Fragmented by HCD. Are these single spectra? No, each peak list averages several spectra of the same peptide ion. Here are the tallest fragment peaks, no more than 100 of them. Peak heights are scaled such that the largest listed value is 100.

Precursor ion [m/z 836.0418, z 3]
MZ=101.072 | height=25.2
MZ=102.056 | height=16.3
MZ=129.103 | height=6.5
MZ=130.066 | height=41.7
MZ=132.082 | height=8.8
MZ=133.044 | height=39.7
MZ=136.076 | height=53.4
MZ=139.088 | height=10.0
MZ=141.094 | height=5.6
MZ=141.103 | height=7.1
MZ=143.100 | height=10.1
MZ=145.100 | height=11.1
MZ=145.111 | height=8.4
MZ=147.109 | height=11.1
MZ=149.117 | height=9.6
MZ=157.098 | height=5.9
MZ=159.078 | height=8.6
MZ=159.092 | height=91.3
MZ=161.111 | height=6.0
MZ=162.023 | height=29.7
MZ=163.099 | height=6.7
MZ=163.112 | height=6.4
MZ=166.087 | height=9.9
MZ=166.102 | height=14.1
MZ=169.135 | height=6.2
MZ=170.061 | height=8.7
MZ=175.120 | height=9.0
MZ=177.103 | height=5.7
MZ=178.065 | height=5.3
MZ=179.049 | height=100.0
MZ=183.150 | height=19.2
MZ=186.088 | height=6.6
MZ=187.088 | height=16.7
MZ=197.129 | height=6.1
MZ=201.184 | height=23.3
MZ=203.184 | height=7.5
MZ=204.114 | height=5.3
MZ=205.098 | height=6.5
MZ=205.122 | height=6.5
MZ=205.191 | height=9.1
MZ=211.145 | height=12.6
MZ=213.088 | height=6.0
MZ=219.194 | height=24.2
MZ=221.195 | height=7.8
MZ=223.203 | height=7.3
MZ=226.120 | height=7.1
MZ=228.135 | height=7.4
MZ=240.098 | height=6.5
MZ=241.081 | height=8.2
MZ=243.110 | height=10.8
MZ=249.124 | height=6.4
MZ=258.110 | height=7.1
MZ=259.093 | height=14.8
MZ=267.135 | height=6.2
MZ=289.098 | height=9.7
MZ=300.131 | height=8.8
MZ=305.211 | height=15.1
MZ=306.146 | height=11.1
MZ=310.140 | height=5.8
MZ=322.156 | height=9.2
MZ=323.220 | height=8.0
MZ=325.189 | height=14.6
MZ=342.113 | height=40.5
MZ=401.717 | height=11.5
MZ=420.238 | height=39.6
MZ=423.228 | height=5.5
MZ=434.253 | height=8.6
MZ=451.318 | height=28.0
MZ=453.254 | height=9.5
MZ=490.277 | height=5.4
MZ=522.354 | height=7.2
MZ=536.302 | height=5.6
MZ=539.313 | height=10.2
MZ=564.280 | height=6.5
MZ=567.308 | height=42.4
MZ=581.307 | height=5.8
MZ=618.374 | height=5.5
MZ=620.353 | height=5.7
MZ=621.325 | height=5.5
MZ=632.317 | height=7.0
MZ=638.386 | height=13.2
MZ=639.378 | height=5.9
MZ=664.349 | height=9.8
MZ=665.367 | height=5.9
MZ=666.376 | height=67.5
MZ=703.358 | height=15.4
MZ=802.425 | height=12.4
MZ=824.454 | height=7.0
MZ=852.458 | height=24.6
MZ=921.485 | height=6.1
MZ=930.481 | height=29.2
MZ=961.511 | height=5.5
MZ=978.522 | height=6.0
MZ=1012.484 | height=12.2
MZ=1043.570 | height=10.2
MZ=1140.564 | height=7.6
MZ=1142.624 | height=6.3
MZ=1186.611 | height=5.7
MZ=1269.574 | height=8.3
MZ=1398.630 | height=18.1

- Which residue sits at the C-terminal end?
  Cysteine, written C.

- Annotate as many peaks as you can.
  imm Q	101.072
imm E	102.056
imm C(cam)	133.044
imm Y	136.076
imm W	159.092
y1	179.049
internal-NQG	300.131
tag ion	305.211
internal-PLN	325.189
y2	342.113
b1	420.238
a2	539.313
b2	567.308
internal-PLNQGA	581.307
a3	638.386
a3 iso1	639.378
b3	666.376
a4	824.454
b4	852.458
b5	1012.484
b6	1140.564
b7	1269.574
b8	1398.630

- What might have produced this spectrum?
  [iTRAQ8plex]-DFVWC[Carbamidomethyl]QEEPLNQGAWYC[Carbamidomethyl]
Probability: 99%